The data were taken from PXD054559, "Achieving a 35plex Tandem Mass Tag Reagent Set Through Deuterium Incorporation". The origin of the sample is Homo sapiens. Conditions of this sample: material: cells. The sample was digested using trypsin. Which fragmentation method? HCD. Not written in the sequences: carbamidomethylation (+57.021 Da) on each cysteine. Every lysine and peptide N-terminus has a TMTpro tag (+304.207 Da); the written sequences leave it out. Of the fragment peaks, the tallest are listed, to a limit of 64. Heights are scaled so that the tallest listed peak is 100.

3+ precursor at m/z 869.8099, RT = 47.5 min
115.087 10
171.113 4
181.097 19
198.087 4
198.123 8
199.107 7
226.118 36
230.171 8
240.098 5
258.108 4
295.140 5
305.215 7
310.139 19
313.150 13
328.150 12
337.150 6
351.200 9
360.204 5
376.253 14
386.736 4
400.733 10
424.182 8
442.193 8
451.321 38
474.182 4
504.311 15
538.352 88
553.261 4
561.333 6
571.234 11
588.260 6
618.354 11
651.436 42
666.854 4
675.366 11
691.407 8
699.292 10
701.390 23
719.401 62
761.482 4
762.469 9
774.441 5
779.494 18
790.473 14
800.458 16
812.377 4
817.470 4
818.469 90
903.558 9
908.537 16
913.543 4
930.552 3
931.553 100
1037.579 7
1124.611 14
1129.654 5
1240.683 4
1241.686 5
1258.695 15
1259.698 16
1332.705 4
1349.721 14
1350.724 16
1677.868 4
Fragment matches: y1+ = 451.321, y2+ = 538.352, y3+ = 651.436, y4+ = 779.494, y5+ = 908.537, y6+ = 1037.579, y7+ = 1124.611, y9+ = 1349.721, y9++ = 675.366, b1+ = 376.253, b2+ = 504.311, b3+ = 561.333, b4+ = 618.354, b5+ = 719.401, b6+ = 818.469, b7+ = 931.553, b9+ = 1129.654, b10+ = 1258.695, y4-H2O+ = 761.482, y4-NH3+ = 762.469, y9-NH3+ = 1332.705, y9-NH3++ = 666.854, b5-H2O+ = 701.390, b6-H2O+ = 800.458, b7-H2O+ = 913.543, b10-H2O+ = 1240.683, a5+ = 691.407, a6+ = 790.473, a7+ = 903.558, PT-CO internal = 171.113, PT-H2O internal = 181.097, PQ-CO internal = 198.123, PT internal = 199.107, PQ internal = 226.118, EQ-H2O internal = 240.098, EQ internal = 258.108, PQS-H2O internal = 295.140, PTE-H2O internal = 310.139, PQS internal = 313.150, PTE internal = 328.150, EPQS internal = 442.193, QSEE internal = 474.182, PTEPQ internal = 553.261, PQSEE internal = 571.234, PQSEEQ internal = 699.292, cleaved tag = 305.215, b10-H2O+ iso1 = 1241.686, b10+ iso1 = 1259.698, y9+ iso1 = 1350.724
ID: AQGGTVLPTEPQSEEQLSK
Estimated confidence: 99%
Molecular formula: C100[13C]14H189N25[15N]4O39
Precursor mass error: +1.2 ppm
Intensity explained: 91%
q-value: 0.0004
Species: Homo sapiens
Observed mass: 2606.408 Da
Order not fixed by the main ion series: P8-T9, P11-Q12